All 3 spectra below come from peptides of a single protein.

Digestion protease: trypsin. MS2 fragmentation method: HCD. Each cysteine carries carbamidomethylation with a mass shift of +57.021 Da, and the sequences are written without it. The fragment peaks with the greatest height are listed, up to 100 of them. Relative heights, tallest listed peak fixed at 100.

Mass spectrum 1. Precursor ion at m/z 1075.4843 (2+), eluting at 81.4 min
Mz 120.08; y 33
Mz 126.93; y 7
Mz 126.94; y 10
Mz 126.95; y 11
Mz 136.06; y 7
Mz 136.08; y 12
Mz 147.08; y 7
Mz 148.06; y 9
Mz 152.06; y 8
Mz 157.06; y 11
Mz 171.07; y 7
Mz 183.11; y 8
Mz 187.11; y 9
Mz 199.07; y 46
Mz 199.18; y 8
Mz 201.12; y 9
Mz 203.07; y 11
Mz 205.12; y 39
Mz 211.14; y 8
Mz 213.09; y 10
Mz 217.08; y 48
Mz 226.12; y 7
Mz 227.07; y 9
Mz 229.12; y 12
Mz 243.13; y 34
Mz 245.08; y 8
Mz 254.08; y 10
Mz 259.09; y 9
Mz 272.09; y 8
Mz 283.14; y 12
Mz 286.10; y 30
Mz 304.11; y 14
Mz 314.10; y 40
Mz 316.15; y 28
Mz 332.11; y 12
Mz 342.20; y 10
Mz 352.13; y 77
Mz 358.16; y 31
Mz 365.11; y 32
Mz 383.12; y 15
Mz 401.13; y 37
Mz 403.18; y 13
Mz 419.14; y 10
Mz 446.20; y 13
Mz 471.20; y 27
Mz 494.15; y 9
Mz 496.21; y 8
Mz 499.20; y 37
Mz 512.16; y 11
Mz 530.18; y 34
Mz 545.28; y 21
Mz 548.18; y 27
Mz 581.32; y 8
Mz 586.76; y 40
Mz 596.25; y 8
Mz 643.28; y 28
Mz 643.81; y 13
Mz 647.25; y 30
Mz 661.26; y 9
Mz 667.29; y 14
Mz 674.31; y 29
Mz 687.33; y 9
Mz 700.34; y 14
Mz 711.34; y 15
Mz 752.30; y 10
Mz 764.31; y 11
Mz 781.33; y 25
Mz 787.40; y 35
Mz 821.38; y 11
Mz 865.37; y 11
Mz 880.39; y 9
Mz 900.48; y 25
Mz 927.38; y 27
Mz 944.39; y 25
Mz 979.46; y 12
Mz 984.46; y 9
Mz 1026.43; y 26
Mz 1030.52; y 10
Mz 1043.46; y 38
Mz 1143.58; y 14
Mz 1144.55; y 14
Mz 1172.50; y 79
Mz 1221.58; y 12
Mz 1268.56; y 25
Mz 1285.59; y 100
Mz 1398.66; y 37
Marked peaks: y2 = 205.12; y7 = 752.30; y8 = 865.37; b3 = 352.13; b4 = 499.20; b5 = 596.25; b6 = 667.29; b7 = 781.33; b8 = 944.39; b9 = 1043.46; b10 = 1172.50; b11 = 1285.59; b12 = 1398.66; y2-H2O = 187.11; y3-H2O = 316.15; y4-H2O = 403.18; b7-NH3 = 764.31; b8-CH4SO = 880.39; b8-NH3 = 927.38; b9-CH4SO = 979.46; b9-NH3 = 1026.43; b11-NH3 = 1268.56; a4 = 471.20; internal-PAN = 283.14; internal-SSE-H2O = 286.10; internal-SSE = 304.11; internal-EDS-H2O = 314.10; internal-EDS = 332.11; internal-VEL = 342.20; internal-IED = 358.16; internal-EDSS = 419.14; internal-PANY = 446.20; internal-PANYVE = 674.31; imm(F) = 120.08; imm(Y) = 136.08
Candidate: FGM(+15.99)FPANYVELIEDSSEVS
Reliability: 0.99

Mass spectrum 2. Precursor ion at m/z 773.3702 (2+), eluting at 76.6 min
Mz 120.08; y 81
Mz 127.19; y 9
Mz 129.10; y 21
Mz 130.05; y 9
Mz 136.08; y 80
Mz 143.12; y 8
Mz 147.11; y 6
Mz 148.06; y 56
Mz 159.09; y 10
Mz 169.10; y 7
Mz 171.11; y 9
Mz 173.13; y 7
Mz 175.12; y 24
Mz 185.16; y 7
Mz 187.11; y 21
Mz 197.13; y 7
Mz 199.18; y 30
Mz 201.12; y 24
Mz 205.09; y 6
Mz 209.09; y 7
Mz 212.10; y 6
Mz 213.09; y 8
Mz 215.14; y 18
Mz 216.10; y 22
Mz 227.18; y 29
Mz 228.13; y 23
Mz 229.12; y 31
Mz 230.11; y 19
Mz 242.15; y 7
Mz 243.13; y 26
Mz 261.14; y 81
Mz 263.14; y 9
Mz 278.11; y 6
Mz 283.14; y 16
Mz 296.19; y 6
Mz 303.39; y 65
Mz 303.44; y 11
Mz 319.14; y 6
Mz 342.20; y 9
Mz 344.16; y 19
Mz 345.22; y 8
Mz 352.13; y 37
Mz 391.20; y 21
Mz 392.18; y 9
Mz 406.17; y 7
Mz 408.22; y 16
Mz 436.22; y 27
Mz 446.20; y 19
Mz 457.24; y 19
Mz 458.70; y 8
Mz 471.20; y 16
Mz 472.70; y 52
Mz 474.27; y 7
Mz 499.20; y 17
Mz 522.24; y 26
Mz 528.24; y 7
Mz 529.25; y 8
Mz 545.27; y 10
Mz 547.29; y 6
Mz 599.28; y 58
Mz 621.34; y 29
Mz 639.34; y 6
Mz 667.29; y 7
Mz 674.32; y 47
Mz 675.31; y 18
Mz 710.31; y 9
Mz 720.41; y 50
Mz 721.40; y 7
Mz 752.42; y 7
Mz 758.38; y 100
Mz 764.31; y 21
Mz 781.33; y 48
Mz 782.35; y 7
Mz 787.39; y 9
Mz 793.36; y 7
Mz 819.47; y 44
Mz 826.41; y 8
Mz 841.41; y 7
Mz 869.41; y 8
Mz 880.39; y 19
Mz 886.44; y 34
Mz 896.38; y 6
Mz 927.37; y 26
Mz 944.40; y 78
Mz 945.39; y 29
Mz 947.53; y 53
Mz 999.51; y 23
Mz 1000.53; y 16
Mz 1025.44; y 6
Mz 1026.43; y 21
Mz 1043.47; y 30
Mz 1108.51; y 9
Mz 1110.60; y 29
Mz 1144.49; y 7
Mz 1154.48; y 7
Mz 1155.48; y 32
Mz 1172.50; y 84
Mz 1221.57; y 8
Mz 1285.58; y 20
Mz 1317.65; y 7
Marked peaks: y1 = 148.06; y2 = 261.14; b2 = 205.09; b3 = 352.13; b4 = 499.20; b6 = 667.29; b7 = 781.33; b8 = 944.40; b9 = 1043.47; b10 = 1172.50; b11 = 1285.58; y1-H2O = 130.05; y2-H2O = 243.13; b7-NH3 = 764.31; b8-CH4SO = 880.39; b8-NH3 = 927.37; b9-H2O = 1025.44; b9-NH3 = 1026.43; b10-CH4SO = 1108.51; b10-H2O = 1154.48; b10-NH3 = 1155.48; a4 = 471.20; internal-PAN = 283.14; internal-VEL = 342.20; internal-YVE = 392.18; internal-PANY = 446.20; internal-PANYV = 545.27; internal-PANYVE = 674.32; imm(F) = 120.08; imm(Y) = 136.08
Candidate: FGM(+15.99)FPANYVELIE
Reliability: 0.99

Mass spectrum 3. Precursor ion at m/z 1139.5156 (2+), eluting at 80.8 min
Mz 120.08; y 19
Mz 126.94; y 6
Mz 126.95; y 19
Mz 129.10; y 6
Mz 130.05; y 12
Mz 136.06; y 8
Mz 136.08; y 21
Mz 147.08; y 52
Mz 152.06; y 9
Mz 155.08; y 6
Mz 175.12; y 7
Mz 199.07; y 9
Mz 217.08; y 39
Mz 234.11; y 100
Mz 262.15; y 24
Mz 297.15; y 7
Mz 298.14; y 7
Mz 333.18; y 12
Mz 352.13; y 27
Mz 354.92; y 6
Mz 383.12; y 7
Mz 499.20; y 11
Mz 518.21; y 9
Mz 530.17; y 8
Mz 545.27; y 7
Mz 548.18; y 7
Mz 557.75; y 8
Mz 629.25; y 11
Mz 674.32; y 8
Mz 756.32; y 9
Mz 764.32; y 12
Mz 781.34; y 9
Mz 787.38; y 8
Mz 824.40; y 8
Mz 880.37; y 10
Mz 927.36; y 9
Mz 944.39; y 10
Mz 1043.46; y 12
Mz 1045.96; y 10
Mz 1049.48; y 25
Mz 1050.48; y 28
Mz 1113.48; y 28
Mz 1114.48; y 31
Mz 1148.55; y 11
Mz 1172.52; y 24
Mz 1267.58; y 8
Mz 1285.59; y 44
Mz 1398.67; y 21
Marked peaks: y1 = 147.08; y2 = 234.11; y3 = 333.18; b3 = 352.13; b4 = 499.20; b7 = 781.34; b8 = 944.39; b9 = 1043.46; b10 = 1172.52; b11 = 1285.59; b12 = 1398.67; y1-NH3 = 130.05; y2-NH3 = 217.08; b7-NH3 = 764.32; b8-NH3 = 927.36; b11-H2O = 1267.58; internal-PANYV = 545.27; internal-PANYVE = 674.32; imm(F) = 120.08; imm(Y) = 136.08
Candidate: FGM(+15.99)FPANYVELIEDSSEVSQ
Reliability: 0.99

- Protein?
  Coactosin-like protein (DBNL, A0A2B4S299).

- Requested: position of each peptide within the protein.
  FGMFPANYVELIE (470-482), FGMFPANYVELIEDSSEVS (470-488), FGMFPANYVELIEDSSEVSQ (470-489).

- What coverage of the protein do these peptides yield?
  Sequence coverage: 20/558 residues, 4%.